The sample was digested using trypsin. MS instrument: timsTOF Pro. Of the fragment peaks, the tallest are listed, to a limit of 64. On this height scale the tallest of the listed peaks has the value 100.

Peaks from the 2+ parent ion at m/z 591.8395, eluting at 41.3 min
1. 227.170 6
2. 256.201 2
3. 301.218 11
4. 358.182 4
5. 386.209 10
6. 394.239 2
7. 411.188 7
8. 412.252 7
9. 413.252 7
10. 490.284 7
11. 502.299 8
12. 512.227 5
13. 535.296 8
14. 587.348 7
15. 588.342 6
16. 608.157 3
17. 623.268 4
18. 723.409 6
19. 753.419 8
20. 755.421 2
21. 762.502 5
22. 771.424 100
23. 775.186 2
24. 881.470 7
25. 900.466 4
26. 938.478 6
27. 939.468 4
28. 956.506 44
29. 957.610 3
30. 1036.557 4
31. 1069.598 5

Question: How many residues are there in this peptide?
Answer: 11 residues.

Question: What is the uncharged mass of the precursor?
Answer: Applying (m/z − 1.00728) × 2 yields 1181.664 Da.

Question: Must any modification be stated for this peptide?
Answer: Negative.

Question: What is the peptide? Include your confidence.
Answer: LLGQPSPETLK, probability 99%

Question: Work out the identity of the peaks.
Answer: 771.42 -> y7; 956.51 -> y9; 386.21 -> y7++; 753.42 -> y7-H2O; 535.30 -> y10++; 881.47 -> y8-H2O; 587.35 -> y5; 411.19 -> internal PSPE; 412.25 -> b4; 490.28 -> y4; 938.48 -> y9-H2O; 1069.60 -> y10; 939.47 -> y9-NH3; 1036.56 -> b10; 394.24 -> b4-H2O; 256.20 -> a3

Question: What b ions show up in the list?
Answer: b4 and b10.

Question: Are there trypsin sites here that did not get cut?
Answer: It has none.